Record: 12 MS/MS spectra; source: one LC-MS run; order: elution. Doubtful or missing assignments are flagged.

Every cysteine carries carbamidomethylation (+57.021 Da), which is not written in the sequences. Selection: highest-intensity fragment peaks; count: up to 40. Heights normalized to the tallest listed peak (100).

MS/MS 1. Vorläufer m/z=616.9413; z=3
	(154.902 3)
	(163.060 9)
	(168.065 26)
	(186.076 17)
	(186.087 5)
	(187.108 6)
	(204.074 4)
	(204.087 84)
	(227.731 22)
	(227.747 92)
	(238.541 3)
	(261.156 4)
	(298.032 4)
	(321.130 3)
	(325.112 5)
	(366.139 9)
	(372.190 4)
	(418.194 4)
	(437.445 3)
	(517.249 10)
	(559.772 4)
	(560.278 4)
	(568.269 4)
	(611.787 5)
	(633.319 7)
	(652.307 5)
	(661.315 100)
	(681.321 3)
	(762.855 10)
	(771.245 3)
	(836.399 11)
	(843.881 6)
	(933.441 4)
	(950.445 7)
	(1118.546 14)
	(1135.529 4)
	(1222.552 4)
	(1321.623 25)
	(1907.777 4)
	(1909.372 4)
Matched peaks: {"261.156": "y2", "633.319": "y6", "187.108": "b2", "372.190": "b4", "418.194": "y4-17", "168.065": "ox HexNAc-2H2O", "186.076": "ox HexNAc-H2O", "204.087": "ox HexNAc", "366.139": "ox HexHexNAc", "559.772": "Y0^2+", "661.315": "Y1^2+", "762.855": "Y2^2+", "843.881": "Y3^2+", "1118.546": "Y0", "1321.623": "Y1", "186.087": "int GQ", "560.278": "Y0^2+ M+1"}
Ranked matches:
1) VSGQNPTSSN[+730.2644]K | probable

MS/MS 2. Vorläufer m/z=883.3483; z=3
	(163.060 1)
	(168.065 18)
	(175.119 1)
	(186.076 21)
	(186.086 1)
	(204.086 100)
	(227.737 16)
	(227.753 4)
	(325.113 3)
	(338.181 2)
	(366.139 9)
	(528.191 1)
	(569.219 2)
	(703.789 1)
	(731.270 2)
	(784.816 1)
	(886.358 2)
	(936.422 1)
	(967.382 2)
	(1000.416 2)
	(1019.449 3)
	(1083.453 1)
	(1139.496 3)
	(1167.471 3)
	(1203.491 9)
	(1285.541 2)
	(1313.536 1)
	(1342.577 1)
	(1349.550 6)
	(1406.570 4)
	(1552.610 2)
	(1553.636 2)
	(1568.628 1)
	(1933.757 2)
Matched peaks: {"175.119": "y1", "338.181": "y2", "886.358": "y7", "186.086": "b2", "168.065": "ox HexNAc-2H2O", "186.076": "ox HexNAc-H2O", "204.086": "ox HexNAc", "366.139": "ox HexHexNAc", "528.191": "ox Hex2HexNAc", "703.789": "Y2^2+", "784.816": "Y3^2+", "1000.416": "Y0", "1203.491": "Y1", "1349.550": "Y1+Fuc", "1406.570": "Y2", "1552.610": "Y2+Fuc", "1568.628": "Y3"}
Ranked matches:
1) N[+1647.6132]ASNM[+15.9949]EYR | probable

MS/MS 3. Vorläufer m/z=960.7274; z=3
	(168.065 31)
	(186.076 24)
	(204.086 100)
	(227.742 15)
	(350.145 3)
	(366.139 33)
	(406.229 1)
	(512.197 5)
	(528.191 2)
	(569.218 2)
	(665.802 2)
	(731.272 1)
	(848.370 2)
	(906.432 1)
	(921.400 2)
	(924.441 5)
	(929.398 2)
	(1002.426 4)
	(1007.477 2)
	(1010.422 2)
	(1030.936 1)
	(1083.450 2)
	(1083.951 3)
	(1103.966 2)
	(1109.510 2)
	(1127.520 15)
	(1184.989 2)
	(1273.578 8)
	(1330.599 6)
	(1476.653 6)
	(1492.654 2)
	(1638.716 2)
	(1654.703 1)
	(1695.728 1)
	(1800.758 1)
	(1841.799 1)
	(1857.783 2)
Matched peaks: nothing assigned
Ranked matches: none found

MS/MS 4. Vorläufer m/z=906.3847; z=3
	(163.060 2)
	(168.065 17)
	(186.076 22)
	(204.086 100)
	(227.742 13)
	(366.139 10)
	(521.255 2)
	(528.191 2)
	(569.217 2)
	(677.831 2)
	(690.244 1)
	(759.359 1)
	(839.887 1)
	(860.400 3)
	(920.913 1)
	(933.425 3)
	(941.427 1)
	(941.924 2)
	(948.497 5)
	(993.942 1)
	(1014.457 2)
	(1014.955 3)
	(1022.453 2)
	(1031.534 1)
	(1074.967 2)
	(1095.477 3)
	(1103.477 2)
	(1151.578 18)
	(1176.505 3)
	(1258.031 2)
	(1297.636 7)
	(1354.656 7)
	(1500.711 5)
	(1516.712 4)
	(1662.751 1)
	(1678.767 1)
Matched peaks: nothing assigned
Ranked matches: none found

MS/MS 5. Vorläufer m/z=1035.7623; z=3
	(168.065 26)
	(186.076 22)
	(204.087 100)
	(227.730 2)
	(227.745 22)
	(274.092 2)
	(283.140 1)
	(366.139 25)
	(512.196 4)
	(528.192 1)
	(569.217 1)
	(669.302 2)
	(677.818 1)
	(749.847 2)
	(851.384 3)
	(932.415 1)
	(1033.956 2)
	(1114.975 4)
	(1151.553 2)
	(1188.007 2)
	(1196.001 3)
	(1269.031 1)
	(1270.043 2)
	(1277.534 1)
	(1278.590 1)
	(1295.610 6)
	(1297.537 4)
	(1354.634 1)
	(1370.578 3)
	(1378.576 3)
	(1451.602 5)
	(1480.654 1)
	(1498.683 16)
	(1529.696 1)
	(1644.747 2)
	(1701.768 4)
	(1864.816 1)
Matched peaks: nothing assigned
Ranked matches: none found

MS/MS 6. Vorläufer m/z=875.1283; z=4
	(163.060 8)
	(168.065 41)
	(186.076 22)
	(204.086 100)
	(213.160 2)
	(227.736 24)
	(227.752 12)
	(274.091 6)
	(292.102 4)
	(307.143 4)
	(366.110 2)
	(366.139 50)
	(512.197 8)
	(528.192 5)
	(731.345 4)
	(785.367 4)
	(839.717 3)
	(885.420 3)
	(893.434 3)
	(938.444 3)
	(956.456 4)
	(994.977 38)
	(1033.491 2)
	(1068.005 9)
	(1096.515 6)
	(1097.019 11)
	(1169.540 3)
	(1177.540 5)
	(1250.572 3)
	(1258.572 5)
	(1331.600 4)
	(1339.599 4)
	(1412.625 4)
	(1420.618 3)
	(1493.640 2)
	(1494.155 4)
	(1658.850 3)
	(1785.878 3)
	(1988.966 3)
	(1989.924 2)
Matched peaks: {"307.143": "y2", "885.420": "b8", "956.456": "b9", "938.444": "b9-18", "168.065": "ox HexNAc-2H2O", "186.076": "ox HexNAc-H2O", "204.086": "ox HexNAc", "366.139": "ox HexHexNAc", "512.197": "ox HexHexNAcFuc", "528.192": "ox Hex2HexNAc", "731.345": "Y2^3+", "785.367": "Y3^3+", "893.434": "Y0^2+", "994.977": "Y1^2+", "1068.005": "Y1+Fuc^2+", "1096.515": "Y2^2+", "1169.540": "Y2+Fuc^2+", "1177.540": "Y3^2+", "1258.572": "Y4^2+", "1339.599": "Y5^2+", "1785.878": "Y0", "1988.966": "Y1", "1097.019": "Y2^2+ M+1"}
Ranked matches:
1) LNQASFHSAPNVNVCK with an N-glycan of about 1712 Da, composition not settled | probable

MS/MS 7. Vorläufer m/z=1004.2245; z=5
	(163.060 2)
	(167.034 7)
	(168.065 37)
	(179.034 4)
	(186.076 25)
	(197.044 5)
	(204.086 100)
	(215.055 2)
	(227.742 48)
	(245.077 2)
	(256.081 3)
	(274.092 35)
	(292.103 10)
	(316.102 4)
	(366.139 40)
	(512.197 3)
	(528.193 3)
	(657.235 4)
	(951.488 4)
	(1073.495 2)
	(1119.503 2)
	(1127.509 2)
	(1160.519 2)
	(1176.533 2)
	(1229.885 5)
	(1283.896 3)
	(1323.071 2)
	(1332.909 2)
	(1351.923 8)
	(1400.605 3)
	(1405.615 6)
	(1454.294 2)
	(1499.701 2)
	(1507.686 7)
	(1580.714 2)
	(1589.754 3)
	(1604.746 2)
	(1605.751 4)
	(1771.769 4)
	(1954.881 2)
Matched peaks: nothing assigned
Ranked matches: not identified

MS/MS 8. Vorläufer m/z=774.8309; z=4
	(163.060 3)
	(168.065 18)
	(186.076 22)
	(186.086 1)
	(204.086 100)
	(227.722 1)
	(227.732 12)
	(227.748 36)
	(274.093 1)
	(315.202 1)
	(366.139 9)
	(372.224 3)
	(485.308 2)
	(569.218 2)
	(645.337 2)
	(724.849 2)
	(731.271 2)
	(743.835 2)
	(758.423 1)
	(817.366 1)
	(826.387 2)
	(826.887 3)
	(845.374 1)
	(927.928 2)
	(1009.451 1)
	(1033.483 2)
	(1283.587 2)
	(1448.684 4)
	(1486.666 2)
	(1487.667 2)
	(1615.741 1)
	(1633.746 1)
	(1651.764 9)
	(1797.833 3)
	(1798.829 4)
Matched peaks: {"315.202": "y3", "372.224": "y4", "485.308": "y5", "645.337": "y6", "758.423": "y7", "1033.483": "y9", "168.065": "ox HexNAc-2H2O", "186.076": "ox HexNAc-H2O", "204.086": "ox HexNAc", "366.139": "ox HexHexNAc", "724.849": "Y0^2+", "826.387": "Y1^2+", "927.928": "Y2^2+", "1448.684": "Y0", "1651.764": "Y1", "1797.833": "Y1+Fuc", "826.887": "Y1^2+ M+1", "1798.829": "Y1+Fuc M+1"}
Ranked matches:
1) N[+1647.6132]STLCDLCIGPAK | probable

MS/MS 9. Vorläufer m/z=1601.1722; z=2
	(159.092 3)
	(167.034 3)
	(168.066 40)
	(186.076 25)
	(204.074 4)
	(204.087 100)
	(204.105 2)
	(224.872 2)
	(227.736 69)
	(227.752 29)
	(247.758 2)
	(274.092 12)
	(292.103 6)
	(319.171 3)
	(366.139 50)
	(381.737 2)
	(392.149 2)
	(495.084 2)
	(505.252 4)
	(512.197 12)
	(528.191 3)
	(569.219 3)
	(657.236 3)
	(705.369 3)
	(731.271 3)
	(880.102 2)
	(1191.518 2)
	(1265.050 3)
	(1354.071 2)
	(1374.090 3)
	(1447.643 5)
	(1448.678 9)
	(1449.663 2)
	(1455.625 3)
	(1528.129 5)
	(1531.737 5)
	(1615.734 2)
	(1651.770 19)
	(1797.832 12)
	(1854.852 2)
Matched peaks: {"319.171": "y3", "505.252": "y4", "705.369": "y6", "168.066": "ox HexNAc-2H2O", "186.076": "ox HexNAc-H2O", "204.087": "ox HexNAc", "366.139": "ox HexHexNAc", "512.197": "ox HexHexNAcFuc", "528.191": "ox Hex2HexNAc", "1448.678": "Y0", "1651.770": "Y1", "1797.832": "Y1+Fuc", "1854.852": "Y2", "159.092": "imm. W"}
Ranked matches:
1) ETWNNVTVWGSR, glycosylated (about 1753 Da of glycan, composition uncertain) | probable

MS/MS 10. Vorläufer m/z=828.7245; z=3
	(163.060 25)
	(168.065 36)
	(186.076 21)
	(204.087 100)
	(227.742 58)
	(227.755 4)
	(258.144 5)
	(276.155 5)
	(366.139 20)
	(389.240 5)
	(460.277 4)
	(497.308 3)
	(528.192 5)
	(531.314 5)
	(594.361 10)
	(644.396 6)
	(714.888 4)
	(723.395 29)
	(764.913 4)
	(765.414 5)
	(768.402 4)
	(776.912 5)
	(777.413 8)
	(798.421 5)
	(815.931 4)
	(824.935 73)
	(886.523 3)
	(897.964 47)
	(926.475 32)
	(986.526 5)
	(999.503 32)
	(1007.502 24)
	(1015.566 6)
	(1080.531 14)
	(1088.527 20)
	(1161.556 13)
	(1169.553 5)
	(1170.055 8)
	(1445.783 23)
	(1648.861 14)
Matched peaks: {"276.155": "y2", "389.240": "y3", "460.277": "y4", "531.314": "y5", "644.396": "y6", "886.523": "y8", "1015.566": "y9", "258.144": "y2-18", "168.065": "ox HexNAc-2H2O", "186.076": "ox HexNAc-H2O", "204.087": "ox HexNAc", "366.139": "ox HexHexNAc", "528.192": "ox Hex2HexNAc", "723.395": "Y0^2+", "824.935": "Y1^2+", "897.964": "Y1+Fuc^2+", "926.475": "Y2^2+", "999.503": "Y2+Fuc^2+", "1007.502": "Y3^2+", "1088.527": "Y4^2+", "1169.553": "Y5^2+", "1445.783": "Y0", "1648.861": "Y1", "1170.055": "Y5^2+ M+1"}
Ranked matches:
1) N[+1038.3751]STKEEILAALEK | probable

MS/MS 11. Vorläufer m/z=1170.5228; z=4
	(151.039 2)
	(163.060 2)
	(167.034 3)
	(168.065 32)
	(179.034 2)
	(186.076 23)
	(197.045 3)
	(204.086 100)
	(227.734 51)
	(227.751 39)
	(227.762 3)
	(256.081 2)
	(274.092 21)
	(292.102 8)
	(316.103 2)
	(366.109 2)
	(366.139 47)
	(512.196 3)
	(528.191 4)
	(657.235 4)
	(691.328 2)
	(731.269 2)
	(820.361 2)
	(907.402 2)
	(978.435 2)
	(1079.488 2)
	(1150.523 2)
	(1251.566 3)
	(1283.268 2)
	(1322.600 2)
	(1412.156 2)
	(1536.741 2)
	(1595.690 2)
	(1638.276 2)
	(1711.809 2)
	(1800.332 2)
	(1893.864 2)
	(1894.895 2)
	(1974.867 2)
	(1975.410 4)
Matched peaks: {"691.328": "y6", "820.361": "y7", "907.402": "y8", "978.435": "y9", "1079.488": "y10", "1150.523": "y11", "1251.566": "y12", "1322.600": "y13", "168.065": "ox HexNAc-2H2O", "186.076": "ox HexNAc-H2O", "204.086": "ox HexNAc", "366.139": "ox HexHexNAc", "512.196": "ox HexHexNAcFuc", "528.191": "ox Hex2HexNAc", "1536.741": "Y1^2+", "1638.276": "Y2^2+", "1800.332": "Y4^2+"}
Ranked matches:
1) LHPNVTLDGESLVATATATASEEQEGTK plus an N-glycan near 1810 Da; its composition is open | probable

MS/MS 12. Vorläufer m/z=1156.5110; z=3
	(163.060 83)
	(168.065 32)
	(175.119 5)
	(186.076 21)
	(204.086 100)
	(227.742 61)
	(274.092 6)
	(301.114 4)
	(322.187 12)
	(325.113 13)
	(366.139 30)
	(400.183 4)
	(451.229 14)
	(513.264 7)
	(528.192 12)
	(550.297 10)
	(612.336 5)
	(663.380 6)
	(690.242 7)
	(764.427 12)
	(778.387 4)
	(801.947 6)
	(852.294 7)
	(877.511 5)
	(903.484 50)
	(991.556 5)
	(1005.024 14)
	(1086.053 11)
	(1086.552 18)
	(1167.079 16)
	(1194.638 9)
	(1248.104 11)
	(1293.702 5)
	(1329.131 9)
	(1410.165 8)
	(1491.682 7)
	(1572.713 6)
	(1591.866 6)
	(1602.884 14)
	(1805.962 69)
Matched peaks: {"175.119": "y1", "322.187": "y2", "451.229": "y3", "550.297": "y4", "663.380": "y5", "764.427": "y6", "877.511": "y7", "991.556": "y8", "400.183": "b4", "513.264": "b5", "612.336": "b6", "168.065": "ox HexNAc-2H2O", "186.076": "ox HexNAc-H2O", "204.086": "ox HexNAc", "366.139": "ox HexHexNAc", "528.192": "ox Hex2HexNAc", "778.387": "Y4^3+", "801.947": "Y0^2+", "903.484": "Y1^2+", "1005.024": "Y2^2+", "1086.053": "Y3^2+", "1167.079": "Y4^2+", "1248.104": "Y5^2+", "1602.884": "Y0", "1805.962": "Y1", "301.114": "int DGQ", "1086.552": "Y3^2+ M+1"}
Ranked matches:
1) VDGQLVNLTLVEFR plus an N-glycan near 1865 Da; its composition is open | probable

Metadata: Protein cleavage by trypsin. MS/MS fragmentation: HCD.